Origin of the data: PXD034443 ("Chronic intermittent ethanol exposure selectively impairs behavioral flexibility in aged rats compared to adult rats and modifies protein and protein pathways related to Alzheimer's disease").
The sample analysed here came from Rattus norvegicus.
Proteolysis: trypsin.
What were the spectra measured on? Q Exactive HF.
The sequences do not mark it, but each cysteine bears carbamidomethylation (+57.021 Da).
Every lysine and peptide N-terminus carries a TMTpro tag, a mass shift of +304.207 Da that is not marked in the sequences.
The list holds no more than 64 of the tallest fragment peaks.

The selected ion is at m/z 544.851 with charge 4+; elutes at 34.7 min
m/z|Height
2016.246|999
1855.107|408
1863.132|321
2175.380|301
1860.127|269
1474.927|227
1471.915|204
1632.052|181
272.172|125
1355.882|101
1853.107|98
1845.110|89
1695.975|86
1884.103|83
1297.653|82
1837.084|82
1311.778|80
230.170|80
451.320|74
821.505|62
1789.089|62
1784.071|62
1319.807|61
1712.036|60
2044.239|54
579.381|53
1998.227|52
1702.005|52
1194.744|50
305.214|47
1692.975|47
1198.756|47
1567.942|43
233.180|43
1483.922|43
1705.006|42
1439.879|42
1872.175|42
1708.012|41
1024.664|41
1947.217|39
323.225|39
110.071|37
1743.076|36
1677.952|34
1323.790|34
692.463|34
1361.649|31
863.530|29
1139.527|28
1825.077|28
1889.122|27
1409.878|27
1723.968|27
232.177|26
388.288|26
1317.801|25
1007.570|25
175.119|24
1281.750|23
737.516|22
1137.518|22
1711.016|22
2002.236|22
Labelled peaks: 305.214 = tag ion, 451.320 = y_1, 579.381 = y_2, 692.463 = y_3, 737.516 = b_1, 821.505 = y_4, 863.530 = b_7++, 1007.570 = y_6, 1355.882 = b_4, 1439.879 = y_7
Sequence: KKADELQK
ID confidence: strong
Monoisotopic mass: 2175.3733 Da
Bond coverage: 6 of 7
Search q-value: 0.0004
Source protein: Nucleobindin-2 (Nucb2, Q9JI85)
Residues: 363-370
Protein's organism: Rattus norvegicus
Stretches of unproven order: A3-D4